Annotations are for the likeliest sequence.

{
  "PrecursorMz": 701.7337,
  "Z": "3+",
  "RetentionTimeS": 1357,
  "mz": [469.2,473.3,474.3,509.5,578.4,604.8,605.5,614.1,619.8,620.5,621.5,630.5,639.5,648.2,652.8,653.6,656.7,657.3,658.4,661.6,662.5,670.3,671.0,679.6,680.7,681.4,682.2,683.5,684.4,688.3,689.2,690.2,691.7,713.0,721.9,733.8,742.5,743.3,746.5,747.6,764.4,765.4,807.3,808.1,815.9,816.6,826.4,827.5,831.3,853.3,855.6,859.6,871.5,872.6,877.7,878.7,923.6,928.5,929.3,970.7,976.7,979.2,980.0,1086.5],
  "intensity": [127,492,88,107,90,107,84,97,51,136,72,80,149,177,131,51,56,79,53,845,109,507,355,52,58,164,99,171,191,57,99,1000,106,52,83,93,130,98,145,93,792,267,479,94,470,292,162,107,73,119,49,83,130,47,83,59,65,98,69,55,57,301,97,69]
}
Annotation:
473.3 y4
620.5 y5 +F
764.4 y7 +GS
877.7 y8 +I
639.5 y12++
713.0 y13++ +F
469.2 b4
679.6 b6 +PL
826.4 b7 +F
923.6 b8 +P
614.1 b11++ +TTT
670.3 b12++ +I
742.5 b14++ +GS
815.9 b15++ +F
928.5 b17++ +PQ
979.2 b18++ +T
690.2 b13-H2O++
855.6 b16-H2O++
661.6 b12-H2O++ or b6-H2O
474.3 y4 M+1
621.5 y5 M+1
765.4 y7 M+1
827.5 b7 M+1
878.7 y8 M+1
ID: KLNLPLFPTTTIGSFPQTK 0.99
Modified residues: none
Chemical formula: C99H159N23O27
Explained intensity: 57%
Backbone bonds with an ion: 10 of 18
Protein: 5-methyltetrahydropteroyltriglutamate--homocysteine S-methyltransferase (LEL_09810, A0A162LFQ0)
Position in protein: 429-447
Order not shown by the fragments: K1-L4, P5-L6, G13-S14, P16-Q17

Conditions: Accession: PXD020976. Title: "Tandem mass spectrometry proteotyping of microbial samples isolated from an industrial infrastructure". Digestion protease: trypsin. Tandem mass spectra were obtained on LTQ Orbitrap. Fragment masses are of low resolution, good to about 0.5 m/z.